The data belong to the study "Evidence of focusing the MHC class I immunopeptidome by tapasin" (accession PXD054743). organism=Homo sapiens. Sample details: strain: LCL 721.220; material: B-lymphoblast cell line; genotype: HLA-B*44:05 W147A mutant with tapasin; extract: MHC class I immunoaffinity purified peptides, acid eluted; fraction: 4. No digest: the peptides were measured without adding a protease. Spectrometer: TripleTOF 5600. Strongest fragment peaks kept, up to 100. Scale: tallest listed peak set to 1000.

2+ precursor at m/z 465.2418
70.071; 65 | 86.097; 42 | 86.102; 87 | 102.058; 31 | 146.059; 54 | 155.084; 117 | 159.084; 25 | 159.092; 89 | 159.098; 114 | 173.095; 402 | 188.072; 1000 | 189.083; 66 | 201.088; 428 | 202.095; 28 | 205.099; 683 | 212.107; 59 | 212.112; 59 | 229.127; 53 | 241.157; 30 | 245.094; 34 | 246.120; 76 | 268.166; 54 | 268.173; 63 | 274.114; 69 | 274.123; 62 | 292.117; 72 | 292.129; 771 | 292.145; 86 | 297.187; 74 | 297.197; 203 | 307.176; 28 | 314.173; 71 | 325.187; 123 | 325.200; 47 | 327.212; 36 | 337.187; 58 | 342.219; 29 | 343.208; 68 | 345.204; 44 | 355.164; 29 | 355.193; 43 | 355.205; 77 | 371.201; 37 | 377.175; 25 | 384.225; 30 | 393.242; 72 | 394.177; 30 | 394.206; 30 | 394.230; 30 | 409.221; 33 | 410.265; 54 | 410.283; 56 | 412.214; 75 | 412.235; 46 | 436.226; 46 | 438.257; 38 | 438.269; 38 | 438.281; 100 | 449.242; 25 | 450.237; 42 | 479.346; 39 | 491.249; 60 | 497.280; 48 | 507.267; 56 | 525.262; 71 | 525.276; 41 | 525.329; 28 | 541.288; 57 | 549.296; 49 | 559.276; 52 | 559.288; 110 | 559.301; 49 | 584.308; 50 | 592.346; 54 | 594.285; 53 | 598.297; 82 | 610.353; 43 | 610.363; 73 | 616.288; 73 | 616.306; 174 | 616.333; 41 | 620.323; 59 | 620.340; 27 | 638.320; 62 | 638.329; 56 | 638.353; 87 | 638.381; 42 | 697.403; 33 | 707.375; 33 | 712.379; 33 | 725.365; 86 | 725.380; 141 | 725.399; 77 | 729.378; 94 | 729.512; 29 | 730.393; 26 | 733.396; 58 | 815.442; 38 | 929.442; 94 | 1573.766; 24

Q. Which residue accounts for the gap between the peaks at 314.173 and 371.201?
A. That is a gap of 57.028, so it matches glycine (G) (residue mass 57.021).

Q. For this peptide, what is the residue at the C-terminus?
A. The residue is tryptophan (W).

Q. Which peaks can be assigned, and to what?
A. 86.10 (Imm-L/I), 102.06 (Imm-E), 155.08 (internal GP), 159.09 (Imm-W), 173.10 (a2), 201.09 (b2), 202.10 (b2 M+1), 205.10 (y1), 212.11 (internal GPG), 268.17 (internal LGP), 274.12 (y2-18), 292.13 (y2), 314.17 (b3), 325.19 (internal LGPG), 355.19 (internal PGLS), 371.20 (b4), 450.24 (b5-18), 497.28 (a6), 507.27 (b6-18), 525.26 (b6), 541.29 (y5-18), 559.29 (y5), 598.30 (y6-18), 610.35 (a7), 616.31 (y6), 620.34 (b7-18), 638.35 (b7), 707.38 (b8-18), 725.38 (b8), 729.38 (y7), 730.39 (y7 M+1)

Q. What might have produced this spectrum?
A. AELGPGLSW
Estimated confidence: 99%

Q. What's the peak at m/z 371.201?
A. Ion b4 is the peak at m/z 371.201: the first 4 residues (AELG), charge 1+.

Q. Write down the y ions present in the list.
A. y1, y2, y5, y6 and y7.

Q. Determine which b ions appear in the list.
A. b2, b3, b4, b6, b7 and b8.

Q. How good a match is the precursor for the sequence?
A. Theoretical m/z = 465.2400, thus error = +3.9 ppm.